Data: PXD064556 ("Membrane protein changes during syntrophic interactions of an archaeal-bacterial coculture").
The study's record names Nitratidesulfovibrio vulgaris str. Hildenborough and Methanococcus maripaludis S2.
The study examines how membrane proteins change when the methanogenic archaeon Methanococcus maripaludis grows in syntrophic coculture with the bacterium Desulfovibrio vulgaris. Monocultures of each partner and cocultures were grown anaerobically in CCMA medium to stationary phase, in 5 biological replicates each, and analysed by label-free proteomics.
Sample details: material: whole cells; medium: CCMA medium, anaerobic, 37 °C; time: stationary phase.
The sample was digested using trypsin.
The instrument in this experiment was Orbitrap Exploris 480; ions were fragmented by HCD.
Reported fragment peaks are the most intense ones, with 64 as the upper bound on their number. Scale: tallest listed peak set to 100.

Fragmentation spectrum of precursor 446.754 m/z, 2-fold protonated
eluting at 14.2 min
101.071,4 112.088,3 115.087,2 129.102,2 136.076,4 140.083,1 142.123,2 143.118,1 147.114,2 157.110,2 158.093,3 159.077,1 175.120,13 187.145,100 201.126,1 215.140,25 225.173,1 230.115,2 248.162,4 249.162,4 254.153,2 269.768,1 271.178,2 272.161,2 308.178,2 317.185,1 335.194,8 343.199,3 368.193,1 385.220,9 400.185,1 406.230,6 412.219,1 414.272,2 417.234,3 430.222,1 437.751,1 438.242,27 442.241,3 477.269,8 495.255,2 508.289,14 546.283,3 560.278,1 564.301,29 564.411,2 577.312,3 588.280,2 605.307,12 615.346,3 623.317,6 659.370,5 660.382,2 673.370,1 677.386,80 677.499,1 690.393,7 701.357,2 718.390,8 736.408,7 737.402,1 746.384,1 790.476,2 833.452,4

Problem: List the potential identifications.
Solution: RIDGYLR
Assignment confidence: 99%

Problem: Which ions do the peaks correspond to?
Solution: immonium R-NH3 = 112.088, immonium Y = 136.076, y(1)-H2O = 157.110, y(1)-NH3 = 158.093, y(1) = 175.120, y(2)-NH3 = 271.178, b(3)-NH3 = 368.193, b(3) = 385.220, parent-H2O²⁺ = 437.751, parent-NH3²⁺ = 438.242, b(4) = 442.241, y(4) = 508.289, a(5) = 577.312, b(5)-NH3 = 588.280, b(5) = 605.307, y(5) = 623.317, a(6) = 690.393, b(6)-NH3 = 701.357, b(6) = 718.390, y(6) = 736.408
Probable co-eluting peptide: TILSAASTK (2+, m/z 446.26): y(1) = 147.114, b(2) = 215.140, y(2) = 248.162, y(3) = 335.194, y(4) = 406.230, y(5) = 477.269, y(6) = 564.301, y(7) = 677.386